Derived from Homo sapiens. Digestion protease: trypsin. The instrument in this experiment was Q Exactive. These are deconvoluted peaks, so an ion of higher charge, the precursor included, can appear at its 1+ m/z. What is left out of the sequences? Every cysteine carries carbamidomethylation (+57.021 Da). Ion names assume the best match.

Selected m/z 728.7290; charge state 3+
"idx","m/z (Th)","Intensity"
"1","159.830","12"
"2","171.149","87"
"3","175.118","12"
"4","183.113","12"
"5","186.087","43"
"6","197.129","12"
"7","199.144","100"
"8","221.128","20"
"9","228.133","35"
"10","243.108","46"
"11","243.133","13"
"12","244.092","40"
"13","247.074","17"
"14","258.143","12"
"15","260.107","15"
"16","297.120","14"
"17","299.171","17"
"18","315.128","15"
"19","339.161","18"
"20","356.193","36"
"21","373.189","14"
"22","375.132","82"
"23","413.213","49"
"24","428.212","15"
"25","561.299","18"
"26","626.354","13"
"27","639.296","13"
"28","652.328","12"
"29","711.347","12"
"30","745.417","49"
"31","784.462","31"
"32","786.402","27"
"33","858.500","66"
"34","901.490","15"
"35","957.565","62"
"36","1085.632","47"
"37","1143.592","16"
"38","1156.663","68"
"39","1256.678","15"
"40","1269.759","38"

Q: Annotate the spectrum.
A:
175.12: y1 +R
561.30: y4 +EKE
745.42: y6 +AL
858.50: y7 +L
957.57: y8 +V
1085.63: y9 +Q
1156.66: y10 +A
1269.76: y11 +L
784.46: y14 2+ +GQL
247.07: b2 +MD
375.13: b3 +Q
297.12: internal EGQ-H2O
299.17: internal GQL
315.13: internal EGQ
428.21: internal QLEG

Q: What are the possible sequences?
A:
- MDQLEGQLLAQVLALEKER [firm, 99%]

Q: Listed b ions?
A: b2 and b3.